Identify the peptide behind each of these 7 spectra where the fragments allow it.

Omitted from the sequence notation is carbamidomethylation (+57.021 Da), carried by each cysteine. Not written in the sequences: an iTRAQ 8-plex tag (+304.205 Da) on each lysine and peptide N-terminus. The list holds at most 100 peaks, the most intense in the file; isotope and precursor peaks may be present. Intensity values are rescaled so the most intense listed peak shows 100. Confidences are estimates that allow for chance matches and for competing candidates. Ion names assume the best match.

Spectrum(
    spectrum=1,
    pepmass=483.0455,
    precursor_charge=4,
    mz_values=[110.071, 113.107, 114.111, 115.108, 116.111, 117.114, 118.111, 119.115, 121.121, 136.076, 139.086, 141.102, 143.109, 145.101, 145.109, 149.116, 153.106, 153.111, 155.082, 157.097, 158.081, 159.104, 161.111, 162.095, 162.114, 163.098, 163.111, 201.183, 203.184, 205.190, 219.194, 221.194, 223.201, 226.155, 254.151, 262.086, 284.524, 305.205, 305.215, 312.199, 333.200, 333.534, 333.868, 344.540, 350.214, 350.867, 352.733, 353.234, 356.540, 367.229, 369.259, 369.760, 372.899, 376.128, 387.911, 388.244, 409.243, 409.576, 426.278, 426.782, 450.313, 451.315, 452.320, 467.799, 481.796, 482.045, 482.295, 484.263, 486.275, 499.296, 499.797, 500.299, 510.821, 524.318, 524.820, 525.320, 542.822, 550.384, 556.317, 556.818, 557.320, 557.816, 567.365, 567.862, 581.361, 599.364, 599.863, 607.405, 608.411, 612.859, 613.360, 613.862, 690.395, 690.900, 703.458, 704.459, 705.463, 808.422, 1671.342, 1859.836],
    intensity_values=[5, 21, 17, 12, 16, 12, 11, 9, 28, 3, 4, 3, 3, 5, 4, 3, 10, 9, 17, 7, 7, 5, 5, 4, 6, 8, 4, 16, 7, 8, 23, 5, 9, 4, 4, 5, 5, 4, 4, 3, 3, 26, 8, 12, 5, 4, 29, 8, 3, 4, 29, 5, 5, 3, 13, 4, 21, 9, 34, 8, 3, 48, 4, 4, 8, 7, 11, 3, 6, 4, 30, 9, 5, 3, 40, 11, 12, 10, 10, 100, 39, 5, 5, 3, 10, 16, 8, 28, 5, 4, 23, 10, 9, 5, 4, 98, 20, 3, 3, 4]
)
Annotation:
m/z 556.82: b4^2
m/z 704.46: y4
m/z 451.32: y1
m/z 557.32: b4^2 iso1
m/z 426.28: b2^2
m/z 499.80: b3^2
m/z 352.73: y4^2
m/z 369.26: b1^2
m/z 121.12: tag reporter
m/z 607.41: y3
m/z 613.36: b5^2
m/z 113.11: tag reporter
m/z 705.46: y4 iso1
m/z 155.08: internal-PG
m/z 114.11: tag reporter
m/z 116.11: tag reporter
m/z 117.11: tag reporter
m/z 115.11: tag reporter
m/z 118.11: tag reporter
m/z 550.38: y2
m/z 613.86: b5^2 iso1
m/z 119.12: tag reporter
m/z 500.30: b3^2 iso1
m/z 690.40: b7^2
m/z 426.78: b2^2 iso1
m/z 353.23: y4^2 iso1
m/z 157.10: internal-GV
m/z 690.90: b7^2 iso1
m/z 557.82: b4^2 iso2
m/z 369.76: b1^2 iso1
m/z 608.41: y3 iso1
m/z 262.09: internal-NM[Oxidation]
m/z 305.22: intact tag
m/z 452.32: y1 iso1
m/z 254.15: internal-PGV
m/z 367.23: internal-LPGV
m/z 376.13: internal-NM[Oxidation]N
First choice: KNM[Oxidation]NLPGVK
How sure: 99%
Mods: oxidation on M3; Elemental formula: C64[13C]21H149N22[15N]3O22S; Order not fixed by the main ion series: none

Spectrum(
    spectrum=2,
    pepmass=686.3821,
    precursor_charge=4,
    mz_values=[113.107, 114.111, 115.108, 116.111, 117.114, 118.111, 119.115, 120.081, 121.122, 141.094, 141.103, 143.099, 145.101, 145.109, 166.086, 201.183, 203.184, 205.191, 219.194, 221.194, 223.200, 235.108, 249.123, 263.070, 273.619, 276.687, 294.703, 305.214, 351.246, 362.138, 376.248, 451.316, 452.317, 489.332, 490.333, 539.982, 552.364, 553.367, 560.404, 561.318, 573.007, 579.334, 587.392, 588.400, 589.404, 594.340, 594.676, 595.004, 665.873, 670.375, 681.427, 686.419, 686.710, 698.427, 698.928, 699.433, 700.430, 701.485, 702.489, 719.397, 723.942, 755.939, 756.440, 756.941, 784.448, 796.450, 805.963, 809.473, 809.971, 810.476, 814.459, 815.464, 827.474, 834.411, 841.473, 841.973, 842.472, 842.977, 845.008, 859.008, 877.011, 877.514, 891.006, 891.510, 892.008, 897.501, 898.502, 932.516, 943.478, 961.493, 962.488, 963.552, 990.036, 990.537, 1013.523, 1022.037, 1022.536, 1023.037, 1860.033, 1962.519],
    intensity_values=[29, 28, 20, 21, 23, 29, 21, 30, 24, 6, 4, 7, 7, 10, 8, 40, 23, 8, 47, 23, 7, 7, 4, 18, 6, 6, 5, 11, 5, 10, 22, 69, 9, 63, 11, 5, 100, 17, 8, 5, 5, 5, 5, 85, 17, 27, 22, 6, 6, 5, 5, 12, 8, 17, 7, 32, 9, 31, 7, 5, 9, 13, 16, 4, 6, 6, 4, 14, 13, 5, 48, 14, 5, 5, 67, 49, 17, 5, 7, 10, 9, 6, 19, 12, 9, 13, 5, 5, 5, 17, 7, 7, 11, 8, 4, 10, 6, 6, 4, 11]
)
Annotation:
m/z 552.36: y2
m/z 588.40: b3
m/z 451.32: y1
m/z 841.47: b10^2
m/z 489.33: b2
m/z 841.97: b10^2 iso1
m/z 814.46: y4
m/z 699.43: y3
m/z 701.49: b4
m/z 113.11: tag reporter
m/z 118.11: tag reporter
m/z 114.11: tag reporter
m/z 121.12: tag reporter
m/z 117.11: tag reporter
m/z 376.25: b1
m/z 119.12: tag reporter
m/z 116.11: tag reporter
m/z 115.11: tag reporter
m/z 891.01: b11^2
m/z 263.07: internal-M[Oxidation]D
m/z 842.47: b10^2 iso2
m/z 961.49: y5
m/z 589.40: b3 iso1
m/z 553.37: y2 iso1
m/z 698.43: b7^2
m/z 756.44: b8^2 iso1
m/z 815.46: y4 iso1
m/z 897.50: y5-CH4SO
m/z 755.94: b8^2
m/z 891.51: b11^2 iso1
m/z 305.21: intact tag
m/z 490.33: b2 iso1
m/z 1022.04: b13^2
m/z 362.14: internal-VM[Oxidation]D
m/z 700.43: y3 iso1
m/z 892.01: b11^2 iso2
m/z 452.32: y1 iso1
m/z 560.40: a3
m/z 963.55: b6
m/z 698.93: b7^2 iso1
m/z 962.49: y5 iso1
m/z 702.49: b4 iso1
m/z 796.45: y4-H2O
m/z 276.69: y2^2
m/z 1023.04: b13^2 iso2
m/z 784.45: b9^2
m/z 1022.54: b13^2 iso1
m/z 842.98: b10^2 iso3
m/z 719.40: internal-KDGN
m/z 898.50: y5-CH4SO iso1
m/z 681.43: y3-H2O
m/z 943.48: y5-H2O
m/z 249.12: internal-FT
m/z 756.94: b8^2 iso2
m/z 1013.52: b13-NH3^2
First choice: ALVIM[Oxidation]DKDGNVM[Oxidation]DFTK selected as M+1
How sure: 99%
Mods: oxidation on M5 and oxidation on M12; Elemental formula: C99[13C]21H201N28[15N]3O36S2; Order not fixed by the main ion series: M5-D6

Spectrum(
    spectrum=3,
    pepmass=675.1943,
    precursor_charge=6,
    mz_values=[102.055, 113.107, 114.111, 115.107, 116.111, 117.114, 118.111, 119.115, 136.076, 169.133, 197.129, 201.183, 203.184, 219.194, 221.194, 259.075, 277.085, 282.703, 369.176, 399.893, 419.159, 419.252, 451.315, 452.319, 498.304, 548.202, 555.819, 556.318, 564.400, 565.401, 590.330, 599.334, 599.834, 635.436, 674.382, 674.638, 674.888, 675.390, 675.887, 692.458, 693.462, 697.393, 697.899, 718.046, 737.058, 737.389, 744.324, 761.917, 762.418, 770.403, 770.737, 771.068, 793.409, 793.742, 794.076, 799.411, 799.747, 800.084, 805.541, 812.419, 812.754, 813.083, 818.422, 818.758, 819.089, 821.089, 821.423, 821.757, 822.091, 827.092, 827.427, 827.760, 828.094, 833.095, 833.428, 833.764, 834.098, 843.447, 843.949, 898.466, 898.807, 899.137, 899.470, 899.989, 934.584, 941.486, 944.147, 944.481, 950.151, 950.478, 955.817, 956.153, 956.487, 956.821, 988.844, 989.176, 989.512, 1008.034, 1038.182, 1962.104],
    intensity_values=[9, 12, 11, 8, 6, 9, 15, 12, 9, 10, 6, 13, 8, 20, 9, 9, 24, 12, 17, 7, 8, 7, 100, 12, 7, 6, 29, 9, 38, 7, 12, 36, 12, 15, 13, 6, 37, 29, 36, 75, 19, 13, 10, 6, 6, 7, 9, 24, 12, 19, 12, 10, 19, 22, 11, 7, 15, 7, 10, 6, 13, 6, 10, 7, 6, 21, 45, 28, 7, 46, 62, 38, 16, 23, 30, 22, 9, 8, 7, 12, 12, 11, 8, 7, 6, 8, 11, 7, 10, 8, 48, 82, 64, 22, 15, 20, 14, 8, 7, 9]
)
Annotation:
m/z 451.32: y1
m/z 956.15: b22^3 iso1
m/z 692.46: y4
m/z 956.49: b22^3 iso2
m/z 955.82: b22^3
m/z 564.40: y2
m/z 599.33: b6^2
m/z 833.43: b18^3 iso1
m/z 555.82: b5^2
m/z 761.92: b9^2
m/z 277.09: internal-M[Oxidation]E
m/z 833.10: b18^3
m/z 833.76: b18^3 iso2
m/z 956.82: b22^3 iso3
m/z 989.18: b23^3 iso1
m/z 693.46: y4 iso1
m/z 770.40: b16^3
m/z 369.18: internal-PVGD
m/z 799.75: b17^3 iso1
m/z 118.11: tag reporter
m/z 988.84: b23^3
m/z 635.44: y3
m/z 989.51: b23^3 iso2
m/z 697.39: b8^2
m/z 770.74: b16^3 iso1
m/z 590.33: b6-H2O^2
m/z 898.81: b20^3 iso1
m/z 898.47: b20^3
m/z 762.42: b9^2 iso1
m/z 599.83: b6^2 iso1
m/z 113.11: tag reporter
m/z 452.32: y1 iso1
m/z 282.70: y2^2
m/z 119.12: tag reporter
m/z 899.14: b20^3 iso2
m/z 114.11: tag reporter
m/z 805.54: y5
m/z 950.15: y24^3
m/z 771.07: b16^3 iso2
m/z 169.13: internal-PV-CO
m/z 697.90: b8^2 iso1
m/z 556.32: b5^2 iso1
m/z 259.08: internal-M[Oxidation]E-H2O
m/z 834.10: b18^3 iso3
m/z 117.11: tag reporter
m/z 136.08: immonium Y
m/z 102.06: immonium E
m/z 950.48: y24^3 iso1
m/z 115.11: tag reporter
m/z 843.45: b10^2
m/z 419.16: internal-GDVM[Oxidation]
m/z 899.47: b20^3 iso3
m/z 800.08: b17^3 iso2
m/z 565.40: y2 iso1
m/z 498.30: b4^2
m/z 899.99: b11^2
m/z 843.95: b10^2 iso1
m/z 799.41: b17^3
m/z 419.25: b1
m/z 197.13: internal-PV
m/z 934.58: y6
m/z 116.11: tag reporter
First choice: NSGKDSPVEYINTHGTSTPVGDVM[Oxidation]ELGAIK selected as M+1
How sure: 90%
Mods: oxidation on M24; Elemental formula: C154[13C]21H286N45[15N]3O58S; Order not fixed by the main ion series: S2-K4, P7-V8, N12-T16, P19-V20, G21-D22

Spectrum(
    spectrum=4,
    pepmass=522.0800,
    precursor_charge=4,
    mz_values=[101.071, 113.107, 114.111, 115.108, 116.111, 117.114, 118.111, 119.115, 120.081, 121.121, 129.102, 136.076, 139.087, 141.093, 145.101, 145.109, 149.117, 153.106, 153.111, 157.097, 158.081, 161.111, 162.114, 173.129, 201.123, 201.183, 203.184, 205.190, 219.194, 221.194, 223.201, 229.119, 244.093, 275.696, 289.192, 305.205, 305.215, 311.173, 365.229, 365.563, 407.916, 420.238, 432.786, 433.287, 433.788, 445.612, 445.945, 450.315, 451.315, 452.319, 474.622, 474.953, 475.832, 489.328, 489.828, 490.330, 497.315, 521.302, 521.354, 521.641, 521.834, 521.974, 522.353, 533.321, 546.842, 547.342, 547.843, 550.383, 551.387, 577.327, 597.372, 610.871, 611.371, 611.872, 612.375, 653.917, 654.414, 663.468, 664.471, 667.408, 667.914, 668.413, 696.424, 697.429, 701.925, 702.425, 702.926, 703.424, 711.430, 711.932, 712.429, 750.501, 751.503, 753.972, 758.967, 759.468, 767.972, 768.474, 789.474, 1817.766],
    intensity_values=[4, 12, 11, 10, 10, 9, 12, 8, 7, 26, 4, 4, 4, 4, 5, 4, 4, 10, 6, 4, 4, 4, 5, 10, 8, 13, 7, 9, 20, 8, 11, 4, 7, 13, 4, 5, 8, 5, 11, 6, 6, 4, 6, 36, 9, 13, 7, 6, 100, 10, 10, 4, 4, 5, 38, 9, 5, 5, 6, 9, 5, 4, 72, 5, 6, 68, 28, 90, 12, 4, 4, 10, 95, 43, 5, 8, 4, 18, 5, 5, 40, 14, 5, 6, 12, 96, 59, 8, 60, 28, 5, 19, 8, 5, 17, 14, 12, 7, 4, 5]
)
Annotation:
m/z 451.32: y1
m/z 702.43: b7-H2O^2
m/z 611.37: b5^2
m/z 550.38: y2
m/z 547.34: b4^2
m/z 711.43: b7^2
m/z 702.93: b7-H2O^2 iso1
m/z 611.87: b5^2 iso1
m/z 667.91: b6^2
m/z 489.83: b3^2
m/z 433.29: b2^2
m/z 547.84: b4^2 iso1
m/z 711.93: b7^2 iso1
m/z 121.12: tag reporter
m/z 750.50: y4
m/z 663.47: y3
m/z 758.97: b8-H2O^2
m/z 668.41: b6^2 iso1
m/z 759.47: b8-H2O^2 iso1
m/z 275.70: y2^2
m/z 118.11: tag reporter
m/z 551.39: y2 iso1
m/z 113.11: tag reporter
m/z 767.97: b8^2
m/z 114.11: tag reporter
m/z 116.11: tag reporter
m/z 452.32: y1 iso1
m/z 115.11: tag reporter
m/z 173.13: internal-LS-CO
m/z 117.11: tag reporter
m/z 490.33: b3^2 iso1
m/z 433.79: b2^2 iso1
m/z 119.12: tag reporter
m/z 305.22: intact tag
m/z 201.12: internal-LS
m/z 703.42: b7-H2O^2 iso2
m/z 751.50: y4 iso1
m/z 244.09: internal-DQ
m/z 768.47: b8^2 iso1
m/z 521.83: p^4
m/z 712.43: b7^2 iso2
m/z 612.38: b5^2 iso2
m/z 664.47: y3 iso1
m/z 101.07: immonium Q
m/z 789.47: internal-KLDQ
m/z 229.12: internal-LD
First choice: QKLDQLSIVK selected as M+1
How sure: 99%
Mods: only the fixed ones; Elemental formula: C73[13C]21H166N23[15N]3O25; Order not fixed by the main ion series: Q1-K2

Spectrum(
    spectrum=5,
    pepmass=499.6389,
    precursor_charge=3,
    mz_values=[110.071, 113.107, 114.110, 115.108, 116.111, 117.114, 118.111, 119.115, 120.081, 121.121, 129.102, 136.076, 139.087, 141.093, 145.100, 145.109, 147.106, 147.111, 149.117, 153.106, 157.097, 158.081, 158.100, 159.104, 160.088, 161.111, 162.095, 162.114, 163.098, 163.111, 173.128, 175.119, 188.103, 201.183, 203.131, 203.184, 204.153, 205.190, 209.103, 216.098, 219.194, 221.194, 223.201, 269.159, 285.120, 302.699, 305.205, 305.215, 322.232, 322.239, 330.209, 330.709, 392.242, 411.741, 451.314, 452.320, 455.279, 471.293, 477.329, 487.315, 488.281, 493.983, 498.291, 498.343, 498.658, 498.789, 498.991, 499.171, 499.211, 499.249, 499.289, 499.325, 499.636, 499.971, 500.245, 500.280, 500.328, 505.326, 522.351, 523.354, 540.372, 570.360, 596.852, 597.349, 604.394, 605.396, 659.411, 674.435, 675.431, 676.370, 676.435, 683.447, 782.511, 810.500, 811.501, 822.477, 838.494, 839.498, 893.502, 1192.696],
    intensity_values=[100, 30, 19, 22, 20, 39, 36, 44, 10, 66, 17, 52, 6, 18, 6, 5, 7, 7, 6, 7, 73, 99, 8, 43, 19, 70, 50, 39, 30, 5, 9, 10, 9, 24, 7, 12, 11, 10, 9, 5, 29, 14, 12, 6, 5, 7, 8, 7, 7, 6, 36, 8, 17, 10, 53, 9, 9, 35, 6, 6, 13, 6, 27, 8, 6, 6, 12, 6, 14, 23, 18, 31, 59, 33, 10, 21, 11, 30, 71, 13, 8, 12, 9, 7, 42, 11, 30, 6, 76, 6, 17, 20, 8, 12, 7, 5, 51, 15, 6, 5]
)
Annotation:
m/z 110.07: immonium H
m/z 675.43: b4
m/z 522.35: y2
m/z 121.12: tag reporter
m/z 499.64: p^3
m/z 451.31: y1
m/z 136.08: immonium Y
m/z 838.49: b5
m/z 119.12: tag reporter
m/z 604.39: b3
m/z 117.11: tag reporter
m/z 118.11: tag reporter
m/z 330.21: y3^2
m/z 499.97: p^3 iso1
m/z 505.33: b2
m/z 659.41: y3
m/z 113.11: tag reporter
m/z 115.11: tag reporter
m/z 116.11: tag reporter
m/z 114.11: tag reporter
m/z 392.24: b1
m/z 676.44: b4 iso1
m/z 839.50: b5 iso1
m/z 488.28: b6^2
m/z 523.35: y2 iso1
m/z 810.50: a5
m/z 605.40: b3 iso1
m/z 411.74: y4^2
m/z 452.32: y1 iso1
m/z 209.10: internal-HA
m/z 330.71: y3^2 iso1
m/z 811.50: a5 iso1
m/z 305.22: intact tag
m/z 487.32: b2-H2O
m/z 893.50: y5
m/z 477.33: a2
m/z 822.48: y4
First choice: SIVAYHAK
How sure: 99%
Mods: only the fixed ones; Elemental formula: C55[13C]14H113N17[15N]2O17; Order not fixed by the main ion series: none

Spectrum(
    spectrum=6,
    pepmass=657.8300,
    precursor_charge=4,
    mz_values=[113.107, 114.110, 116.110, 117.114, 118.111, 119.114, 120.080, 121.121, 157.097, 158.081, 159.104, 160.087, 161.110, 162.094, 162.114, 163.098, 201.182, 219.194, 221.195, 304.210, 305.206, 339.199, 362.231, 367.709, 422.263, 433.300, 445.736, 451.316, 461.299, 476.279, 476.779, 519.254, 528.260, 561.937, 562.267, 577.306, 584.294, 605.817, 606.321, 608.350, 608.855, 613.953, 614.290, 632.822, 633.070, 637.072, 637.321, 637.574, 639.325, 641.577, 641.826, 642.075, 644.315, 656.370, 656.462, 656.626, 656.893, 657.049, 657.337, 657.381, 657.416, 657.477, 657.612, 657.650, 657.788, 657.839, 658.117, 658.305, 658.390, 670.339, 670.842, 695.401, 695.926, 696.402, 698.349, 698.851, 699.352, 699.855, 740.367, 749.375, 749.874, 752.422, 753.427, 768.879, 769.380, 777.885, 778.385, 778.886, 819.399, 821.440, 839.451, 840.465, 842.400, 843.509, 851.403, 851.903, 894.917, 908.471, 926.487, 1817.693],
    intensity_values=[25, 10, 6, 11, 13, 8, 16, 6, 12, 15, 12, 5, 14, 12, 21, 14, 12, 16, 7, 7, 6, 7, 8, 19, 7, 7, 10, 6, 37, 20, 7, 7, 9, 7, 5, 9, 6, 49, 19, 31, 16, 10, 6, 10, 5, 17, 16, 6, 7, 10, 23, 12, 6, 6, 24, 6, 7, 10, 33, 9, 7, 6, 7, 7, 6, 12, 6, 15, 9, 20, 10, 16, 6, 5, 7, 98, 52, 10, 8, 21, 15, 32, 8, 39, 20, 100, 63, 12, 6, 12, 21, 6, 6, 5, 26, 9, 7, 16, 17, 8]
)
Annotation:
m/z 777.89: y12^2
m/z 698.85: y10^2
m/z 778.39: y12^2 iso1
m/z 699.35: y10^2 iso1
m/z 605.82: y8^2
m/z 768.88: y12-H2O^2
m/z 461.30: b2
m/z 752.42: b5
m/z 851.40: y13^2
m/z 113.11: tag reporter
m/z 641.83: p-CH4SO^4 iso1
m/z 749.38: y11^2
m/z 839.45: b6
m/z 670.34: y9^2
m/z 769.38: y12-H2O^2 iso1
m/z 476.28: y5^2
m/z 606.32: y8^2 iso1
m/z 926.49: b7
m/z 695.40: b4
m/z 908.47: b7-H2O
m/z 749.87: y11^2 iso1
m/z 118.11: tag reporter
m/z 778.89: y12^2 iso2
m/z 821.44: b6-H2O
m/z 642.08: p-CH4SO^4 iso2
m/z 117.11: tag reporter
m/z 670.84: y9^2 iso1
m/z 699.86: y10^2 iso2
m/z 114.11: tag reporter
m/z 641.58: p-CH4SO^4
m/z 851.90: y13^2 iso1
m/z 577.31: y7^2
m/z 119.11: tag reporter
m/z 362.23: b1
m/z 740.37: y11-H2O^2
m/z 753.43: b5 iso1
m/z 894.92: y14^2
m/z 476.78: y5^2 iso1
m/z 304.21: y2^2
m/z 819.40: y13-CH4SO^2
m/z 842.40: y13-H2O^2
m/z 121.12: tag reporter
m/z 840.47: b6 iso1
m/z 116.11: tag reporter
m/z 696.40: b4 iso1
First choice: GVFSGSSM[Oxidation]GTGEGSDQSEKR selected as M+1
How sure: 99%
Mods: oxidation on M8; Elemental formula: C93[13C]14H175N31[15N]2O41S; Order not fixed by the main ion series: F3-S4, S14-D15, Q16-E18, K19-R20

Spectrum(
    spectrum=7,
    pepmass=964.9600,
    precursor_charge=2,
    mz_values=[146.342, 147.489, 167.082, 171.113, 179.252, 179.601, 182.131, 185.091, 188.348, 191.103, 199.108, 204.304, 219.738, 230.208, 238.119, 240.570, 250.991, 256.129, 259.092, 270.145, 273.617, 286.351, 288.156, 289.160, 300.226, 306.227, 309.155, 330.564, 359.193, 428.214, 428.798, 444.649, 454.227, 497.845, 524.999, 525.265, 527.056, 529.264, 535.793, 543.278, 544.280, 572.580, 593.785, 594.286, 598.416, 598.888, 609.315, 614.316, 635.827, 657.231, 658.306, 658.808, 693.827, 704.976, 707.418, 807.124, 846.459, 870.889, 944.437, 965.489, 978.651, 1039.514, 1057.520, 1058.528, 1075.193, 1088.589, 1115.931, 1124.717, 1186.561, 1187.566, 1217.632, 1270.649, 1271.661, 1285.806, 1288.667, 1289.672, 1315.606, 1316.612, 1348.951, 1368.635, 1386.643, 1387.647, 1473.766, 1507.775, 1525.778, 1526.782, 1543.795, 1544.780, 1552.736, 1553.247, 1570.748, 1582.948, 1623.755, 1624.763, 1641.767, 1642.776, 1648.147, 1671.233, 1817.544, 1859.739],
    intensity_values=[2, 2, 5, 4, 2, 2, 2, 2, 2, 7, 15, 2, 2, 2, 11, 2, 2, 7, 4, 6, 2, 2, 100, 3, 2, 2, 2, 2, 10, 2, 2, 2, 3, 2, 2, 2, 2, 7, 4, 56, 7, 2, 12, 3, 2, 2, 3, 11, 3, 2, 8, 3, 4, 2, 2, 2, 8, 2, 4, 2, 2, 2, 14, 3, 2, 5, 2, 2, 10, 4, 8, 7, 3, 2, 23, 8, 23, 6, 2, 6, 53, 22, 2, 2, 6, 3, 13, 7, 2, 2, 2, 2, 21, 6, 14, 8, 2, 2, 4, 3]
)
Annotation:
m/z 288.16: y3
m/z 543.28: y6
m/z 1386.64: b11
m/z 1288.67: b11-H3PO4
m/z 1315.61: b10
m/z 1387.65: b11 iso1
m/z 1623.76: b14-H2O
m/z 199.11: internal-PT
m/z 1057.52: b8
m/z 1641.77: b14
m/z 1543.80: b14-H3PO4
m/z 614.32: y7
m/z 238.12: internal-APS-H2O
m/z 1186.56: b9
m/z 359.19: y4
m/z 1642.78: b14 iso1
m/z 1289.67: b11-H3PO4 iso1
m/z 1217.63: b10-H3PO4
m/z 846.46: b7-H3PO4
m/z 1544.78: b14-H3PO4 iso1
m/z 256.13: internal-APS
m/z 191.10: y2
m/z 544.28: y6 iso1
m/z 1624.76: b14-H2O iso1
m/z 1316.61: b10 iso1
m/z 270.15: y3-H2O
m/z 1368.64: b11-H2O
m/z 1088.59: b9-H3PO4
m/z 167.08: internal-PS-H2O
m/z 944.44: b7
m/z 1187.57: b9 iso1
m/z 171.11: internal-PT-CO
m/z 259.09: internal-EE
m/z 454.23: internal-PSAPT
m/z 289.16: y3 iso1
m/z 1058.53: b8 iso1
m/z 185.09: internal-PS
m/z 1039.51: b8-H2O
m/z 525.27: y6-H2O
m/z 428.21: y5-H2O
First choice: GTGGSS[Phospho]LLEEAPSAPTA
How sure: 60%
Not ruled out: GTGGS[Phospho]SLLEEAPSAPTA - 35%

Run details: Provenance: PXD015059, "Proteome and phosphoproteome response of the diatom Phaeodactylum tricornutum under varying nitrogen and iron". Sample species: Phaeodactylum tricornutum. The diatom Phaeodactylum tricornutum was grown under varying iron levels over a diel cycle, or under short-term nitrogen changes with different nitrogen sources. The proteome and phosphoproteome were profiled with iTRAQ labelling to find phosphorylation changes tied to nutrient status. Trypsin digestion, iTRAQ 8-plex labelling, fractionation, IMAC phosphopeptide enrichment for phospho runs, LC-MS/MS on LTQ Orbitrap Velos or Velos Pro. The peptides were measured on LTQ Orbitrap Velos.